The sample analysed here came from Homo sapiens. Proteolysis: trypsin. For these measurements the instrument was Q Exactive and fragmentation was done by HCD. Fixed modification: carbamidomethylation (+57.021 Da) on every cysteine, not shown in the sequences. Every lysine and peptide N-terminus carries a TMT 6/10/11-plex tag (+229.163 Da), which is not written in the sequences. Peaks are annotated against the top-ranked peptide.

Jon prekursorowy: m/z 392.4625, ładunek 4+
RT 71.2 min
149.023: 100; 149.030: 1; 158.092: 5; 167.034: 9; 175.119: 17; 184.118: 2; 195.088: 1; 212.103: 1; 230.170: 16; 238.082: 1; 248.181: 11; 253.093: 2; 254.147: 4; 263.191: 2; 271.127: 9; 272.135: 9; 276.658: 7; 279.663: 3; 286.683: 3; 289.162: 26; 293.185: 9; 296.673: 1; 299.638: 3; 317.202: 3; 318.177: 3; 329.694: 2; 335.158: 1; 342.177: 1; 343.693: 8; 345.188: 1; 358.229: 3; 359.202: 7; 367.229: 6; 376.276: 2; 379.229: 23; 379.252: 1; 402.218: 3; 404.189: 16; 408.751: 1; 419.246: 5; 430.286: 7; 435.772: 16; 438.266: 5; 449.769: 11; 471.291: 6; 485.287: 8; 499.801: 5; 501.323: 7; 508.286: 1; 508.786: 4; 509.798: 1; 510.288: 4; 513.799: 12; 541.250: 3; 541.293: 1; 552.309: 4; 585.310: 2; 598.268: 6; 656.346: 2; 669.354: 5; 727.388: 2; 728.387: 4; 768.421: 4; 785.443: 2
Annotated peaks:
158.09,y1-NH3
175.12,y1
230.17,cleaved tag
271.13,y4^2
272.14,y2-NH3
279.66,b3^2
289.16,y2
299.64,y5^2
335.16,y6^2
343.69,b5^2
402.22,b2
404.19,y3
449.77,b7^2
485.29,b8^2
513.80,b9^2
541.25,y4
541.29,b3-NH3
598.27,y5
669.35,b5-NH3
768.42,b6-NH3
785.44,b6
Proposed peptide: GDRAGVLAGHDNR (high)
Error: -1.0 ppm
Share of listed intensity explained: 37%
Backbone bonds with an ion: 10 of 12
Order not fixed by the main ion series: G1-D2, A4-G5